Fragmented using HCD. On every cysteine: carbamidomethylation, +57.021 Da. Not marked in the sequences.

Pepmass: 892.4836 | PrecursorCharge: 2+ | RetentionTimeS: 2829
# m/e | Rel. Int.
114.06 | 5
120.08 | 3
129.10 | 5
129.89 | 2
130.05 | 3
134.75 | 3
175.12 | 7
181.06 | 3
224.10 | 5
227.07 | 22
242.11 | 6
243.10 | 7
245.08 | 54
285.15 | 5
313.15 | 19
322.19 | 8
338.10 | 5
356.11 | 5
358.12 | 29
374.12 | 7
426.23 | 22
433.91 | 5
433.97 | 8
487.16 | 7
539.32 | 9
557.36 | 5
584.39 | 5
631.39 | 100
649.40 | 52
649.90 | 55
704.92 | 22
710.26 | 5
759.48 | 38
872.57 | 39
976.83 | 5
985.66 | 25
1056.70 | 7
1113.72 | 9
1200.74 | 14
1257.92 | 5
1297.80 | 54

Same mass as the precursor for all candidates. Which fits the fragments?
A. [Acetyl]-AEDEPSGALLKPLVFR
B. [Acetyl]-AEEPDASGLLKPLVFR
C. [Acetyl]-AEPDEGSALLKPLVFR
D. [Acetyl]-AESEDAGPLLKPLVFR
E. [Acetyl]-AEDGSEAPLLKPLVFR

A: [Acetyl]-AEDEPSGALLKPLVFR.

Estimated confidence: firm, 99%
What each peak is:
  114.06 b1
  120.08 immonium F
  175.12 y1
  224.10 internal PSG-H2O
  227.07 internal ED-H2O
  242.11 internal PSG
  243.10 b2
  245.08 internal ED
  313.15 internal PSGA
  322.19 y2
  356.11 internal EDE-H2O
  358.12 b3
  374.12 internal EDE
  426.23 internal PSGAL
  487.16 b4
  539.32 internal PSGALL
  557.36 y10^2
  631.39 y5
  649.40 y12^2
  649.90 y12^2 13C
  704.92 y13-H2O^2
  710.26 b7-H2O
  759.48 y6
  872.57 y7
  985.66 y8
  1056.70 y9
  1113.72 y10
  1200.74 y11
  1297.80 y12